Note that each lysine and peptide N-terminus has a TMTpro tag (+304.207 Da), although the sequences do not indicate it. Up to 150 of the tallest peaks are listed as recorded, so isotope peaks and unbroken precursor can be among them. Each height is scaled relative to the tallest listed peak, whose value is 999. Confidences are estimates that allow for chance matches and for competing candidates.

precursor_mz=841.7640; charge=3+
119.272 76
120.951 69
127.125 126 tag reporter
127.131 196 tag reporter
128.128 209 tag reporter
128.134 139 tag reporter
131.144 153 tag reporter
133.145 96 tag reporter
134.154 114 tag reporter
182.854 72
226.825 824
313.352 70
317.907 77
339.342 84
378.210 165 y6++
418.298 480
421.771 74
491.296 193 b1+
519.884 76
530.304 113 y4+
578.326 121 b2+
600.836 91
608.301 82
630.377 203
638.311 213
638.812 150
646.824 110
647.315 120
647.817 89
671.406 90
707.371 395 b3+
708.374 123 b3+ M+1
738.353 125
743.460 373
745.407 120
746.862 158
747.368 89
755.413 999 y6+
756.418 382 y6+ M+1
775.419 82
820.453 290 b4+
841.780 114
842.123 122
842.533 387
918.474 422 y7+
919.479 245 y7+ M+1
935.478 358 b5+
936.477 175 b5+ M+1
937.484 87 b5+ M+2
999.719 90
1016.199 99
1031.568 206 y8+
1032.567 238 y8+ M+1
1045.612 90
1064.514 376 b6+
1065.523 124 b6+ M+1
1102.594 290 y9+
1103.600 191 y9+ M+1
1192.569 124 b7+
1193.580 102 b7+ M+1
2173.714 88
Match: WSELDEQTQALYPQQNLR
Chance of being right: 0.99
Alternative assignments: none
Modified residues: only the fixed ones
Monoisotopic mass: 2522.2726 Da
Mass error: -1.0 ppm
Explained intensity: 58%
Bond coverage: 12 of 17
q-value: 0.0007
Precursor neutral mass: 2522.270 Da

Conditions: Digestion protease: trypsin. MS instrument: Orbitrap Fusion Lumos.